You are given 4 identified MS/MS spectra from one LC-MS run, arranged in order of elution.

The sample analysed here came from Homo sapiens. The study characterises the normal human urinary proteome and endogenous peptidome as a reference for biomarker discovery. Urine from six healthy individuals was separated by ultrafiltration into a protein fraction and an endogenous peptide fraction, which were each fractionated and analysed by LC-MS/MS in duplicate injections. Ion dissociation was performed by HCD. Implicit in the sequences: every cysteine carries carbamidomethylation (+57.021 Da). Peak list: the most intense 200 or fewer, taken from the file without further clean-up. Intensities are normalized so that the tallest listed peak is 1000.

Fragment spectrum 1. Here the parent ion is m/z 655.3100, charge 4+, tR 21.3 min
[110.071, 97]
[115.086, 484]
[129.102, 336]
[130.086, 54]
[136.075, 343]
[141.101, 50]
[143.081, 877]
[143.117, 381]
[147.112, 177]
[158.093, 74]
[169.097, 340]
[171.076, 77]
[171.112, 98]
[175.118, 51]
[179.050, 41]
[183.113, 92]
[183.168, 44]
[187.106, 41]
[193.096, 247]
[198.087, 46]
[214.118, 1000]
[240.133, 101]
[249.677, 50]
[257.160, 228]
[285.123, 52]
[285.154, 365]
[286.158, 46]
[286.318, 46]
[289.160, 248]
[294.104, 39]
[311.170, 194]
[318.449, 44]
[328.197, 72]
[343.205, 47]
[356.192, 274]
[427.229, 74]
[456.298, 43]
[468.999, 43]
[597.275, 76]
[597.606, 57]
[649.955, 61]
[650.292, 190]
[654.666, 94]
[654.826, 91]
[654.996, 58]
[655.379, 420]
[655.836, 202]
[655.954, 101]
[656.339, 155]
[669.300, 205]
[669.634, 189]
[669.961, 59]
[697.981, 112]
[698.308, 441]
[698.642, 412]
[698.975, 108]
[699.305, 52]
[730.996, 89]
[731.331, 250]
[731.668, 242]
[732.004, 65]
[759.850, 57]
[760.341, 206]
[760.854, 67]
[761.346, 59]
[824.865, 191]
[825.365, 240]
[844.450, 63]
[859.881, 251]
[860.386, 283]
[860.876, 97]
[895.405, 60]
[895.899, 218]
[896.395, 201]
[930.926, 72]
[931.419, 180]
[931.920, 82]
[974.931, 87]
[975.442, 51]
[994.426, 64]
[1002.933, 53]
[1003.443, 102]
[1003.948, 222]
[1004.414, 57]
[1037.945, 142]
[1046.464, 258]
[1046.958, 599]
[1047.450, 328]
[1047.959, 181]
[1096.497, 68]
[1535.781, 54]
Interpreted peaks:
* 115.086 = a2
* 143.081 = b2
* 143.117 = internal AV-CO
* 158.093 = y1-NH3
* 169.097 = internal VS-H2O
* 171.112 = internal AV
* 175.118 = y1
* 187.106 = internal VS
* 214.118 = b3
* 257.160 = a4
* 285.154 = b4
* 286.158 = b4 isotope
* 289.160 = y3
* 328.197 = a5
* 356.192 = b5
* 427.229 = b6
* 650.292 = y18^3+
* 669.300 = y19^3+
* 669.634 = y19^3+ isotope
* 698.308 = y20^3+
* 698.642 = y20^3+ isotope
* 698.975 = y20^3+ 2nd isotope
* 699.305 = y20^3+ 3rd isotope
* 731.331 = y21^3+
* 731.668 = y21^3+ isotope
* 732.004 = y21^3+ 2nd isotope
* 760.341 = y7
* 761.346 = y7 isotope
* 824.865 = y14^2+
* 825.365 = y14^2+ isotope
* 895.899 = y16^2+
* 896.395 = y16^2+ isotope
* 931.419 = y17^2+
* 931.920 = y17^2+ isotope
* 974.931 = y18^2+
* 994.426 = y19-H2O^2+
* 1003.443 = y19^2+
* 1003.948 = y19^2+ isotope
* 1037.945 = y20-H2O^2+
* 1046.958 = y20^2+
* 1096.497 = y21^2+
Best hit: AAAAAAVSGSAAAEAKECDRPCVN(+0.98)GGR - 99%

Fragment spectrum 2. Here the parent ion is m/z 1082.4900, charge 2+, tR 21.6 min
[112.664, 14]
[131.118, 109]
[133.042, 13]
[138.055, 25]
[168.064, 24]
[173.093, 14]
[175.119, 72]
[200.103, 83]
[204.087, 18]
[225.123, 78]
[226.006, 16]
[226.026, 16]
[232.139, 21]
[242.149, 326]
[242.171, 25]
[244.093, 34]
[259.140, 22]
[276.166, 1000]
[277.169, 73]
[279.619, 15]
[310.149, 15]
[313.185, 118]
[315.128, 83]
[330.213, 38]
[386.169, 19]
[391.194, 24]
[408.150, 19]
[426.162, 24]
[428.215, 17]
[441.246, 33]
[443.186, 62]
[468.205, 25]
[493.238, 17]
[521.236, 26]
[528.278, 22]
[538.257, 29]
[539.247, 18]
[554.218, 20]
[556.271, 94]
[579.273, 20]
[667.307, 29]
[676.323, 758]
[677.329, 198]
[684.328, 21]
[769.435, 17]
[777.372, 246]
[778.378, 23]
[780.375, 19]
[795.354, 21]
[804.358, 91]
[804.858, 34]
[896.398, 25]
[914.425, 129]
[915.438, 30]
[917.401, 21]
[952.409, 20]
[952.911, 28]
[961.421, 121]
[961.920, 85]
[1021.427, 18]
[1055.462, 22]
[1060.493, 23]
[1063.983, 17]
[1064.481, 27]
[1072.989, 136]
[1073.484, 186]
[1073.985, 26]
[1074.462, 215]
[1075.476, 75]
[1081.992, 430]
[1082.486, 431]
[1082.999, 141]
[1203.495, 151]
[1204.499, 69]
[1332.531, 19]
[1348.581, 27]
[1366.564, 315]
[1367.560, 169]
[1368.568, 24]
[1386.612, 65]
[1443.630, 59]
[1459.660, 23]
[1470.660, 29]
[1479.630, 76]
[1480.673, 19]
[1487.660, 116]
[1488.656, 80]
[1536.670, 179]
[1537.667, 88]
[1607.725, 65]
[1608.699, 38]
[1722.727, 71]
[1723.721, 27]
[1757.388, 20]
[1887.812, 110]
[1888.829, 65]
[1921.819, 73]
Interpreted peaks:
* 133.042 = imm(C(cam))
* 175.119 = y1
* 200.103 = internal QA
* 225.123 = b2-NH3
* 242.149 = b2
* 244.093 = internal QD
* 259.140 = y2-NH3
* 276.166 = y2
* 277.169 = y2 isotope
* 313.185 = b3
* 315.128 = internal AQD
* 386.169 = internal AQDA
* 391.194 = y3
* 441.246 = b4
* 443.186 = internal QAQD
* 528.278 = a5
* 538.257 = b5-H2O
* 539.247 = b5-NH3
* 556.271 = b5
* 579.273 = y5
* 667.307 = b7-NH3
* 676.323 = y6
* 677.329 = y6 isotope
* 684.328 = b7
* 777.372 = y7
* 778.378 = y7 isotope
* 780.375 = b8-NH3
* 795.354 = y14-H2O^2+
* 804.358 = y14^2+
* 804.858 = y14^2+ isotope
* 914.425 = y8
* 917.401 = y16-NH3^2+
* 952.409 = y17-H2O^2+
* 952.911 = y17-NH3^2+
* 961.421 = y17^2+
* 961.920 = y17^2+ isotope
* 1072.989 = precursor-H2O^2+
* 1073.484 = precursor-H2O^2+ isotope
* 1073.985 = precursor-H2O^2+ 2nd isotope
* 1074.462 = y9
* 1081.992 = precursor^2+
* 1082.486 = precursor^2+ isotope
* 1203.495 = y10
* 1204.499 = y10 isotope
* 1366.564 = y11
* 1367.560 = y11 isotope
* 1368.568 = y11 2nd isotope
* 1386.612 = b12
* 1459.660 = a13
* 1479.630 = y12
* 1487.660 = b13
* 1488.656 = b13 isotope
* 1536.670 = y13
* 1537.667 = y13 isotope
* 1607.725 = y14
* 1722.727 = y15
* 1723.721 = y15 isotope
* 1887.812 = b17
* 1888.829 = b17 isotope
* 1921.819 = y17
Best hit: LQAQDAGIYECHTPSTDTR isolated at M+1 - 90%

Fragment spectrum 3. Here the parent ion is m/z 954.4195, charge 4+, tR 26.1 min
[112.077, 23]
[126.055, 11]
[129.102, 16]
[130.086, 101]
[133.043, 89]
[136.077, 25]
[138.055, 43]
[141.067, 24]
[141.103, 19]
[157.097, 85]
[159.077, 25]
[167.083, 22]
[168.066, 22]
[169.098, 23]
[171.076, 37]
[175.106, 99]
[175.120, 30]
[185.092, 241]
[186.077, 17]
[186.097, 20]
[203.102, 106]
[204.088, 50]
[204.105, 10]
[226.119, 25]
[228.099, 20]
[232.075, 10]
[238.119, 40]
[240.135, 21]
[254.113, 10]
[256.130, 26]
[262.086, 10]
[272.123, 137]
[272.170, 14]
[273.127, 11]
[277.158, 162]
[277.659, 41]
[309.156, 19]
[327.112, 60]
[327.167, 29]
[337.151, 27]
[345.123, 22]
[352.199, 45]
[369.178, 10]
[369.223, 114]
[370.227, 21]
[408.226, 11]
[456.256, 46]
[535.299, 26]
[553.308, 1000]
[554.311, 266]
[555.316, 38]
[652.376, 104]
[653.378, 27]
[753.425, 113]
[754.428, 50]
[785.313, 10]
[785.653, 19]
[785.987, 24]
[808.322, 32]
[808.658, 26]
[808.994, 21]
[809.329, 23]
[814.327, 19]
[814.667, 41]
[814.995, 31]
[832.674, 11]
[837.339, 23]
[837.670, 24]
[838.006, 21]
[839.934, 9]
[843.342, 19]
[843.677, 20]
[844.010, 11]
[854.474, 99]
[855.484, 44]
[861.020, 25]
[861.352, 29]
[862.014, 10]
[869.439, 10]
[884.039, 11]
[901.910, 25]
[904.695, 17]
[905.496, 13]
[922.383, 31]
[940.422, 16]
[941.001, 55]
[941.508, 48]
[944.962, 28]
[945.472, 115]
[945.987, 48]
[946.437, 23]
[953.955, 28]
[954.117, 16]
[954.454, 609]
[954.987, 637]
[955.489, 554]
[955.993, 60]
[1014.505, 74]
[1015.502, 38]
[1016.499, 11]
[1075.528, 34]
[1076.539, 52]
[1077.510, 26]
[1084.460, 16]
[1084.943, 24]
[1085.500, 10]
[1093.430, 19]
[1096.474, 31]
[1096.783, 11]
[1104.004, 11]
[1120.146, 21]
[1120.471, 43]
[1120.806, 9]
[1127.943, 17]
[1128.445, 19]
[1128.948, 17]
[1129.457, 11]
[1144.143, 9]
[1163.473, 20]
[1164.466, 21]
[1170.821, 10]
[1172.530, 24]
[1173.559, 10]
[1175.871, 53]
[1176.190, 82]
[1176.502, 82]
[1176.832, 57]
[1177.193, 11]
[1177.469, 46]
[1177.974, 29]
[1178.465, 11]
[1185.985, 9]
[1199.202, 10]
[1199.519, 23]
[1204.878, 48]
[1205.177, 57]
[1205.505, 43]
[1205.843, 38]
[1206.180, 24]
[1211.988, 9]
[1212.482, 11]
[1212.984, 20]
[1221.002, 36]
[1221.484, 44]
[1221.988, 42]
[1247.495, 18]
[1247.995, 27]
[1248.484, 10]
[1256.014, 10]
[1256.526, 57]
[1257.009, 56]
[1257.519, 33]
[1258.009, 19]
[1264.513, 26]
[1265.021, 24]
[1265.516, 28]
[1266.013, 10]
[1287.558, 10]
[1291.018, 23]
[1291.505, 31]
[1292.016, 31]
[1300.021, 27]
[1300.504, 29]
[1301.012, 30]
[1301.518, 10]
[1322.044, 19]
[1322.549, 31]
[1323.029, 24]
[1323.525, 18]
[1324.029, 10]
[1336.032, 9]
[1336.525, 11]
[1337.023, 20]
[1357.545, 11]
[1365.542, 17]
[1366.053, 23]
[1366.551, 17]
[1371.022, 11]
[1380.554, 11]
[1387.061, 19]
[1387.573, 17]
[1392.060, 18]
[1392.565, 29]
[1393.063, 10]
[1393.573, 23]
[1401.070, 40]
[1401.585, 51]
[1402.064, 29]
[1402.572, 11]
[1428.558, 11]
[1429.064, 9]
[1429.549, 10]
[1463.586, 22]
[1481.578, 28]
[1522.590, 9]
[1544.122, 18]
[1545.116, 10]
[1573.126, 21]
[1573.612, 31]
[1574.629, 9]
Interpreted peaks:
* 133.043 = imm(C(cam))
* 136.077 = imm(Y)
* 141.067 = internal AS-H2O
* 141.103 = internal PA-CO
* 159.077 = internal AS
* 169.098 = internal PA
* 175.106 = a2
* 175.120 = y1
* 185.092 = b2-H2O
* 186.097 = b2-H2O isotope
* 203.102 = b2
* 204.105 = b2 isotope
* 232.075 = internal AC
* 238.119 = internal SPA-H2O
* 240.135 = internal PAA
* 256.130 = internal SPA
* 262.086 = internal CT
* 272.123 = b3-H2O
* 272.170 = y2
* 273.127 = b3-H2O isotope
* 277.158 = y5^2+
* 277.659 = y5^2+ isotope
* 327.167 = internal SPAA
* 352.199 = y3-NH3
* 369.178 = b4-H2O
* 369.223 = y3
* 370.227 = y3 isotope
* 456.256 = y4
* 535.299 = y5-H2O
* 553.308 = y5
* 554.311 = y5 isotope
* 555.316 = y5 2nd isotope
* 652.376 = y6
* 653.378 = y6 isotope
* 753.425 = y7
* 754.428 = y7 isotope
* 843.342 = b23^3+
* 843.677 = b23^3+ isotope
* 844.010 = b23^3+ 2nd isotope
* 854.474 = y8
* 855.484 = y8 isotope
* 1014.505 = y9
* 1015.502 = y9 isotope
* 1016.499 = y9 2nd isotope
* 1084.460 = b19^2+
* 1176.502 = b21-H2O^2+
* 1256.014 = b23-NH3^2+
* 1264.513 = b23^2+
* 1265.021 = b23^2+ isotope
* 1265.516 = b23^2+ 2nd isotope
* 1266.013 = b23^2+ 3rd isotope
* 1287.558 = b12
* 1322.044 = b24^2+
* 1322.549 = b24^2+ isotope
* 1365.542 = b25^2+
* 1366.053 = b25^2+ isotope
* 1366.551 = b25^2+ 2nd isotope
* 1392.060 = b26-H2O^2+
* 1392.565 = b26-H2O^2+ isotope
* 1393.063 = b26-H2O^2+ 2nd isotope
* 1393.573 = b26-H2O^2+ 3rd isotope
* 1401.070 = b26^2+
* 1522.590 = b28-H2O^2+
* 1573.126 = b29-H2O^2+
Best hit: TTSPAASICTCHNNFYRADSDSADSACTTVPSPPR - 90%

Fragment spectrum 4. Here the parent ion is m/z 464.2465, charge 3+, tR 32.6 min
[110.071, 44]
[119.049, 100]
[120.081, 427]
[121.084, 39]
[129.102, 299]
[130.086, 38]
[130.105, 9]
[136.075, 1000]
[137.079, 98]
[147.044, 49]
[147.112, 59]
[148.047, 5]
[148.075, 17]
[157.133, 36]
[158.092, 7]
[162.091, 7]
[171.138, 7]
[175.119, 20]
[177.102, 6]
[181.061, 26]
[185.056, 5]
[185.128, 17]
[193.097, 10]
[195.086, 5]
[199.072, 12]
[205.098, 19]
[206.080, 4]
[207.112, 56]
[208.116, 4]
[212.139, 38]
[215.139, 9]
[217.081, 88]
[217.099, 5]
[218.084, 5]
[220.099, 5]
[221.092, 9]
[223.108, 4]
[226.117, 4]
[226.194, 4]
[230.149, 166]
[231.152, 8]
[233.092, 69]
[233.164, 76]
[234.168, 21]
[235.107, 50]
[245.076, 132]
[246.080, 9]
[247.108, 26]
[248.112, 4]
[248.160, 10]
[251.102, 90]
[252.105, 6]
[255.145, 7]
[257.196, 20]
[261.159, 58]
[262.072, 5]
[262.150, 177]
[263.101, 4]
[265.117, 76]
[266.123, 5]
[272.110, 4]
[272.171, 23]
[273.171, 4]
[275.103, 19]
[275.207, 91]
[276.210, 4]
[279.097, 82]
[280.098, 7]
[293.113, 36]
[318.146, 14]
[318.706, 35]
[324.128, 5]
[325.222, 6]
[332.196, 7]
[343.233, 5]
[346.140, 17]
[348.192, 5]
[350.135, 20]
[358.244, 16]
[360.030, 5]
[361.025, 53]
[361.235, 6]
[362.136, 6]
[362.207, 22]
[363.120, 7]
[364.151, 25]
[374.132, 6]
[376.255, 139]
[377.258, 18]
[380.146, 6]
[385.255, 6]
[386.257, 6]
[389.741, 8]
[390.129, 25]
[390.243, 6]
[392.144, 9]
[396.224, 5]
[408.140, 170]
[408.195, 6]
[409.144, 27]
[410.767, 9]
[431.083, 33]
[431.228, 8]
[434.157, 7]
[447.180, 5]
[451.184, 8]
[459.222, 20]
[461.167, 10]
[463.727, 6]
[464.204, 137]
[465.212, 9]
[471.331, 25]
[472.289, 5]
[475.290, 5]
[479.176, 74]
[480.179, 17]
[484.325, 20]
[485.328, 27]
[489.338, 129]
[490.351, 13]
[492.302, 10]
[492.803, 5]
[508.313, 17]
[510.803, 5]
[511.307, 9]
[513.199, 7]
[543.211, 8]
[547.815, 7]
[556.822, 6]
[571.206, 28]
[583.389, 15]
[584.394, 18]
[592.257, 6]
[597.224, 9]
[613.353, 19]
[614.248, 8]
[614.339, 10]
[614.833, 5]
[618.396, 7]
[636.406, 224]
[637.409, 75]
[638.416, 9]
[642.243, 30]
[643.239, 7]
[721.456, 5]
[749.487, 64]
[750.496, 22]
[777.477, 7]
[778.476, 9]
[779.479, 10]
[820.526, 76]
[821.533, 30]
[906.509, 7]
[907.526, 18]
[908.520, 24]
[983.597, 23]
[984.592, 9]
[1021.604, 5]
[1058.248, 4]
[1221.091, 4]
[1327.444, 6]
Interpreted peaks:
* 120.081 = imm(F)
* 121.084 = imm(F) isotope
* 129.102 = y1-H2O
* 130.086 = y1-NH3
* 130.105 = y1-H2O isotope
* 136.075 = imm(Y)
* 137.079 = imm(Y) isotope
* 147.112 = y1
* 157.133 = internal AI-CO
* 185.128 = internal AI
* 207.112 = internal YA-CO
* 208.116 = internal YA-CO isotope
* 212.139 = internal TK-H2O
* 215.139 = internal LT
* 217.081 = internal DE-CO
* 218.084 = internal DE-CO isotope
* 230.149 = internal TK
* 231.152 = internal TK isotope
* 233.164 = internal IF-CO
* 234.168 = internal IF-CO isotope
* 235.107 = internal YA
* 245.076 = internal DE
* 246.080 = internal DE isotope
* 251.102 = a2
* 252.105 = a2 isotope
* 257.196 = y2-H2O
* 261.159 = internal IF
* 265.117 = internal EY-CO
* 266.123 = internal EY-CO isotope
* 275.103 = internal EY-H2O
* 275.207 = y2
* 276.210 = y2 isotope
* 279.097 = b2
* 280.098 = b2 isotope
* 293.113 = internal EY
* 318.706 = y5^2+
* 325.222 = internal LTK-H2O
* 332.196 = internal AIF
* 343.233 = internal LTK
* 346.140 = internal EYA-H2O
* 348.192 = internal YAI
* 358.244 = y3-H2O
* 362.207 = internal FLT
* 364.151 = internal EYA
* 376.255 = y3
* 377.258 = y3 isotope
* 380.146 = a3
* 390.129 = b3-H2O
* 408.140 = b3
* 409.144 = b3 isotope
* 410.767 = y7^2+
* 471.331 = y4-H2O
* 475.290 = internal IFLT
* 479.176 = internal DEYA
* 480.179 = internal DEYA isotope
* 489.338 = y4
* 492.302 = y8^2+
* 492.803 = y8^2+ isotope
* 543.211 = a4
* 547.815 = y9-H2O^2+
* 556.822 = y9^2+
* 571.206 = b4
* 614.248 = a5
* 614.339 = y10^2+
* 618.396 = y5-H2O
* 636.406 = y5
* 637.409 = y5 isotope
* 638.416 = y5 2nd isotope
* 642.243 = b5
* 749.487 = y6
* 750.496 = y6 isotope
* 820.526 = y7
* 821.533 = y7 isotope
* 983.597 = y8
* 984.592 = y8 isotope
Best hit: YDEYAIFLTKK - 99%